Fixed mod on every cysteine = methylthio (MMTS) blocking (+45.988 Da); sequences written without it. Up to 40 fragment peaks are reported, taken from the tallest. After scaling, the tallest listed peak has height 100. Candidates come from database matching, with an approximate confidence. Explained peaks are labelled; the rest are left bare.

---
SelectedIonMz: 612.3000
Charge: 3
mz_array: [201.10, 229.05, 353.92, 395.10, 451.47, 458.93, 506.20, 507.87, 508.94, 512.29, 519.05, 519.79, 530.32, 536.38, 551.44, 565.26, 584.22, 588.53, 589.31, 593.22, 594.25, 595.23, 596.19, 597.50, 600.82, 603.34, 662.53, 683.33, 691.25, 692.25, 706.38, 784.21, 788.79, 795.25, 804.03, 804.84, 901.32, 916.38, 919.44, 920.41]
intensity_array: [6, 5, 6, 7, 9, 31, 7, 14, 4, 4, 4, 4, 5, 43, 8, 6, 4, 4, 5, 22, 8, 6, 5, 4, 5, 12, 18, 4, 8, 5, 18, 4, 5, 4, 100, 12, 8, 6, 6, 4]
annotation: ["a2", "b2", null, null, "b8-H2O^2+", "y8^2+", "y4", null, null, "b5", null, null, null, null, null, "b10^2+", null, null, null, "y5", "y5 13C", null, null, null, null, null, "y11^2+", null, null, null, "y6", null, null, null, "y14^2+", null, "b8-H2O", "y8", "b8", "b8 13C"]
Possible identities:
  DIPGEFPYPIISDESR | very likely
Molecular formula: C83H123N19O28 | Precursor error: -0.2 ppm | Matched intensity: 59% | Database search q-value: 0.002 | Specificity: one end was not made by the enzyme

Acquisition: The sample material stems from Bemisia tabaci. Sample details: material: whole adult insects; medium: cotton seedlings. Digested with trypsin. Run on LTQ Orbitrap Velos. Fragment masses are of low resolution, good to about 0.5 m/z.